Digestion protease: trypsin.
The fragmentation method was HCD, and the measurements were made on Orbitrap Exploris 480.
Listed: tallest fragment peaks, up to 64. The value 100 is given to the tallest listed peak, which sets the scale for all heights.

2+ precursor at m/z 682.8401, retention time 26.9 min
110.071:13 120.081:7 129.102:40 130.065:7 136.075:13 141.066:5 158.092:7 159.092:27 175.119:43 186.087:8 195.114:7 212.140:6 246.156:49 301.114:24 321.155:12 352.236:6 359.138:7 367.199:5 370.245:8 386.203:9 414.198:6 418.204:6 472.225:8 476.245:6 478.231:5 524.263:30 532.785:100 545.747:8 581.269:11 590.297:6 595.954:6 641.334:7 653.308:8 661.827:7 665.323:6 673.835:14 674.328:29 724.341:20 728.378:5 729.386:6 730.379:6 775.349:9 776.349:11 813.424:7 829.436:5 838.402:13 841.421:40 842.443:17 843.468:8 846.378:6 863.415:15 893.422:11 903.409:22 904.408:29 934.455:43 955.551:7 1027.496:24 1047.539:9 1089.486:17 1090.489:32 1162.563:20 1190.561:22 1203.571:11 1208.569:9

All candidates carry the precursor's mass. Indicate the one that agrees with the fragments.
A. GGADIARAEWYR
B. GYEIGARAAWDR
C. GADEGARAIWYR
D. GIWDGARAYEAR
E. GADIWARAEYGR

GGADIARAEWYR, candidate A. How many b and y ions does each candidate match? 14 for A, 2 for B, 5 for C, 4 for D and 3 for E.

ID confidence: 0.99
Assignments: {"136.075": "Y immonium", "158.092": "a3", "159.092": "W immonium", "175.119": "y1", "186.087": "b3", "301.114": "b4", "321.155": "y2-NH3", "386.203": "a5", "414.198": "b5", "476.245": "y7++", "524.263": "y3", "532.785": "y8++", "590.297": "y9++", "641.334": "b7", "653.308": "y4", "673.835": "precursor-H2O++", "674.328": "precursor-NH3++", "724.341": "y5", "813.424": "a9", "841.421": "b9", "863.415": "y6-NH3", "934.455": "y7-NH3", "1027.496": "b10", "1047.539": "y8-NH3", "1162.563": "y9-NH3", "1190.561": "b11"}